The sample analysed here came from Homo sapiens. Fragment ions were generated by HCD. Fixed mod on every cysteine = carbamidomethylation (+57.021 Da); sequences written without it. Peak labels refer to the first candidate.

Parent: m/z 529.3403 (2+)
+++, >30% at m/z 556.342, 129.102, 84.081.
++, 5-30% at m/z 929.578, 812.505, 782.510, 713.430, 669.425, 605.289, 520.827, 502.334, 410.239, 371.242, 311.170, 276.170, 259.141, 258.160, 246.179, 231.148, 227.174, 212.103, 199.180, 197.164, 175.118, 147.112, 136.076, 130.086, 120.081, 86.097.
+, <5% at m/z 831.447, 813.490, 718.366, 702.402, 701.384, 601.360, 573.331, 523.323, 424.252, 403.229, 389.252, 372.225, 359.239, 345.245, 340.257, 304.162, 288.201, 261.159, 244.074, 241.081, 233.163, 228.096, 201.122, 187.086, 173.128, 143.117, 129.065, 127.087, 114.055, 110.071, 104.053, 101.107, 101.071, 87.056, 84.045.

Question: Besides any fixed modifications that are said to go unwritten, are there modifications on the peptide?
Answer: Nope.

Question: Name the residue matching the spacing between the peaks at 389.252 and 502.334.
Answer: Between the peaks lies a gap of 113.082, matching leucine or isoleucine (L/I), for which the residue mass is 113.084.

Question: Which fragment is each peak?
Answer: y1 +K 147.112, y2 +V 246.179, y3 +V 345.245, y5 +PN 556.342, y6 +I 669.425, y7 +I 782.510, y8 +F 929.578, b2 +KF 276.170, b3 +I 389.252, b4 +I 502.334, b6 +PN 713.430, b7 +V 812.505, y1-H2O 129.102, y1-NH3 130.086, b2-H2O 258.160, b2-NH3 259.141, b3-H2O 371.242, b3-NH3 372.225, a1 101.107, parent-NH3++ 520.827, PNV internal 311.170, PNVV internal 410.239, IPNV internal 424.252, imm(K-NH3) 84.081, imm(L/I) 86.097, imm(N) 87.056, imm(F) 120.081

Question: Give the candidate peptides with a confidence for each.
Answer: KFIIPNVVK
Certainty: 99%

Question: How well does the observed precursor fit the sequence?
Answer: m/z (calc) = 529.3421; error = -3.3 ppm.

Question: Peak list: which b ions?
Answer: b2, b3, b4, b6 and b7.

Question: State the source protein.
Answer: L-lactate dehydrogenase A chain (LDHA, P00338), residues 118 to 126.

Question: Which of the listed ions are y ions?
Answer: y1, y2, y3, y5, y6, y7 and y8.